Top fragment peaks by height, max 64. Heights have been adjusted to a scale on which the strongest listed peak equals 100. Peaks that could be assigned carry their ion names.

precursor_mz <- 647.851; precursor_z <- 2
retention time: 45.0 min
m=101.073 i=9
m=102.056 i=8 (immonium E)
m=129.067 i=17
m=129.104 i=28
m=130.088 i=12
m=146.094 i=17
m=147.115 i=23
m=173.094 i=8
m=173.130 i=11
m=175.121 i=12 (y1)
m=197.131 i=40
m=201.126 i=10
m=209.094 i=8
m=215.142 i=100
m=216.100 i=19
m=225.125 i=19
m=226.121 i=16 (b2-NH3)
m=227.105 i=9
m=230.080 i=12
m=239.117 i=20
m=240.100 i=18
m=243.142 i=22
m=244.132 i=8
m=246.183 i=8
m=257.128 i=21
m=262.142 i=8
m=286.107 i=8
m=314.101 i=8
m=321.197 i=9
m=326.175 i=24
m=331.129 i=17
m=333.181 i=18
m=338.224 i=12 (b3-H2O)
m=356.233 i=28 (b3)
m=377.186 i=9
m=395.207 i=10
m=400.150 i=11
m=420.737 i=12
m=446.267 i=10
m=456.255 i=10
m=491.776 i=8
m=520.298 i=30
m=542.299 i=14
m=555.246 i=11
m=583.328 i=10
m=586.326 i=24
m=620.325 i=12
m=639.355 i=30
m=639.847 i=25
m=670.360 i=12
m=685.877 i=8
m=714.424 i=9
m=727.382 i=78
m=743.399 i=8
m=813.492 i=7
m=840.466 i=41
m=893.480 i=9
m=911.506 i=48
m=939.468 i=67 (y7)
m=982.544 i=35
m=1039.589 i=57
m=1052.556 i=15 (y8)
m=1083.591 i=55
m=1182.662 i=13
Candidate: NKLPEFYLDR - 90%
PTMs: none
Formula: C60H91N15O17
Theoretical neutral mass: 1293.6717 Da
Share of listed intensity explained: 12%
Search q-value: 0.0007
From protein: Regulatory protein YycH domain-containing protein (KII88_08465, A0AB35G1E6)
Location: 278-287
Protein's organism: Leuconostoc gelidum
Neutral mass: 1293.687 Da
Order not fixed by the main ion series: N1-K2, P4-D9
Probable co-eluting peptide: ELTNDSTVTAAIGSHIADK [z=3] - 147.115 is y1, 262.142 is y2, 333.181 is y3, 446.267 is y4, 583.328 is y5, 670.360 is y6, 727.382 is y7, 840.466 is y8, 911.506 is y9, 982.544 is y10, 1083.591 is y11, 1182.662 is y12

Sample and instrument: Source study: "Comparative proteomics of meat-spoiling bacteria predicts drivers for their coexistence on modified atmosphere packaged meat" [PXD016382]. The sample: material: bacterial cells; medium: meat simulation medium; time: exponential growth phase. The sample was digested using trypsin. The measurements used Q Exactive HF-X as the mass spectrometer and HCD for fragmentation.